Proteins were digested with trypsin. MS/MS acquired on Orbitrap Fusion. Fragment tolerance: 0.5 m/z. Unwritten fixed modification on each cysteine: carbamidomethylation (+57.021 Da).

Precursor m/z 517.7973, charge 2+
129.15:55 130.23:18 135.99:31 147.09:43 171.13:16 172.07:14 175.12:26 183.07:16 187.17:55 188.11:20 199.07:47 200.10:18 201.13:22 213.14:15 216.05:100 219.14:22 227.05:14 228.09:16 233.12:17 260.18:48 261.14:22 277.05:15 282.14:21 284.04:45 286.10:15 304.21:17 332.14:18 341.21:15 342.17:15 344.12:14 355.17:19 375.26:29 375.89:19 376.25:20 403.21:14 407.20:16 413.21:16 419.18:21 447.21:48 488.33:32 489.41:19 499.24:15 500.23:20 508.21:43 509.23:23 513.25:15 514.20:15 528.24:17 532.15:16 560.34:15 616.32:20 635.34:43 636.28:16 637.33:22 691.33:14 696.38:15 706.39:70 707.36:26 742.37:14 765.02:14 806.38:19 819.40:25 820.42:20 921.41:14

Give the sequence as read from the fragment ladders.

A precursor at m/z 517.7973 with charge 2+ means a neutral mass of 1033.580 Da.

y series | from C-terminus | start H2O + H+ (19.018):
y1 147.09: +128.07 = K/Q
y2 260.18: +113.09 = L/I
y3 375.26: +115.08 = D
y4 488.33: +113.07 = L/I
y5 635.34: +147.01 = F
y6 706.39: +71.05 = A
y7 819.40: +113.01 = L/I
Step from the last y ion to MH+: 215.19 = tentatively K/Q + S, or N + T, order unknown

These singly charged ions give only part of the sequence: (215.19 Da)LAFLDL(K/Q). Any L could be I.

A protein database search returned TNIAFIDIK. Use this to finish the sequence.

215.19 Da is TN, whose residues add up to 215.091.
Calculated mass 1033.581 Da; observed 1033.580 Da.

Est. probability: 99%
Annotation: 216.05 (b2), 706.39 (y6), 129.15 (y1-H2O), 260.18 (y2), 199.07 (b2-NH3), 147.09 (y1), 635.34 (y5), 488.33 (y4), 375.26 (y3), 707.36 (y6 iso1), 819.40 (y7), 636.28 (y5 iso1)